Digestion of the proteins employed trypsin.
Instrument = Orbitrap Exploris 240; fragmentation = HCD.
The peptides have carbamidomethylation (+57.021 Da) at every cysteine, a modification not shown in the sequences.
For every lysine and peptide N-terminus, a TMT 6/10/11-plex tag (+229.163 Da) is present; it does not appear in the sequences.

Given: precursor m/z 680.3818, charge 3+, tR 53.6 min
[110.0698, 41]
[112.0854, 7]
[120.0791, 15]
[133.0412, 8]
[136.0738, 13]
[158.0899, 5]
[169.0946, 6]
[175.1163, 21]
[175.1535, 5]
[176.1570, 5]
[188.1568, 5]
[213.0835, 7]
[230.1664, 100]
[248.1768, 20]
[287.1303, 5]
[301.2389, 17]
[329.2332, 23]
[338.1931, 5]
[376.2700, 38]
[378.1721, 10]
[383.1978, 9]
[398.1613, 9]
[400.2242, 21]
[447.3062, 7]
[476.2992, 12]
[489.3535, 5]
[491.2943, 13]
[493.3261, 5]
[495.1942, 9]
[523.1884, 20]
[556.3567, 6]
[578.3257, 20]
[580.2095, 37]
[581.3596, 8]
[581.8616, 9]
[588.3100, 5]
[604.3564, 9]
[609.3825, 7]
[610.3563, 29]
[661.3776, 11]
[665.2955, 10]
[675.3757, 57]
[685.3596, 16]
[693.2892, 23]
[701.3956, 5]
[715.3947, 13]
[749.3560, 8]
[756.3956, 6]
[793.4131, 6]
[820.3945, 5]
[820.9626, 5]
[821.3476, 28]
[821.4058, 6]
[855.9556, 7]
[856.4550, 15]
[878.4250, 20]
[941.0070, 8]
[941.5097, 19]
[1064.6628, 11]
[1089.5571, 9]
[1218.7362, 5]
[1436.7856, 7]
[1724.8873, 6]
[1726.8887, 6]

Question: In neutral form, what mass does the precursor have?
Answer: It is 2038.124 Da, since (m/z − 1.00728) × 3 gives that value.

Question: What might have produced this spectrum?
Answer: VFQGCGPPKPLPAGR
Probability correct: 99%

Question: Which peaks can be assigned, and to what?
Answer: 112.0854 (immonium R-17), 120.0791 (immonium F), 133.0412 (immonium C(cam)), 158.0899 (y(1)-17), 175.1163 (y(1)), 230.1664 (tag ion), 301.2389 (a(1)), 329.2332 (b(1)), 383.1978 (y(4)-17), 400.2242 (y(4)), 476.2992 (b(2)), 581.3596 (y(9)(2+)), 581.8616 (y(9)(2+) iso1), 604.3564 (b(3)), 609.3825 (GPPK internal), 610.3563 (y(6)), 661.3776 (b(4)), 715.3947 (b(9)(2+)), 793.4131 (a(5)), 821.4058 (b(5)), 855.9556 (y(14)(2+)), 856.4550 (y(14)(2+) iso1), 878.4250 (b(6)), 1064.6628 (y(8)), 1218.7362 (y(10))

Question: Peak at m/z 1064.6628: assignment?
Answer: m/z 1064.6628 is due to y(8), that is, the last 8 residues (PKPLPAGR), charge 1+.

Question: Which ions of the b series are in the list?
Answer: b1, b2, b3, b4, b5, b6 and b9.

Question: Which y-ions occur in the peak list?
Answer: y1, y4, y6, y8, y9, y10 and y14.

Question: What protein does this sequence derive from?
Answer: Glypican-4 (Gpc4, P51655), residues 337 to 351.